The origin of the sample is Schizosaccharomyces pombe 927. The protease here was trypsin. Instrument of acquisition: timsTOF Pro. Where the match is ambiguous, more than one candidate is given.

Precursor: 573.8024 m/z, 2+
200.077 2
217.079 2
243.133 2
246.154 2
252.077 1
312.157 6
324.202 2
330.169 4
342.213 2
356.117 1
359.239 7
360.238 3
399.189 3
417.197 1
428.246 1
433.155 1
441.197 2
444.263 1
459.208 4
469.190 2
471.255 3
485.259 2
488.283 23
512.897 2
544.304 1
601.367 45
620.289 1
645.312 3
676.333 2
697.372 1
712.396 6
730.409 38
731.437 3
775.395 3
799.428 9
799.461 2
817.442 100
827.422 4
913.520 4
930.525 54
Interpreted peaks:
217.08	b2
243.13	internal-EL
246.15	y2
312.16	b3-H2O
330.17	b3
342.21	y3-NH3
359.24	y3
399.19	b4-H2O
417.20	b4
459.21	internal-ELSE
471.26	y4-NH3
485.26	internal-EIEL
488.28	y4
601.37	y5
712.40	y6-H2O
730.41	y6
799.43	y7-H2O
817.44	y7
930.53	y8
Proposed peptides: {"SELSEIELAR": 0.99}
PTMs: none
Calculated monoisotopic mass: 1145.5928 Da
Precursor mass error: -2.2 ppm
Matched intensity: 87%
Bond coverage: 7 of 9
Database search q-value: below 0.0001
Organism: Schizosaccharomyces pombe
Measured neutral mass: 1145.590 Da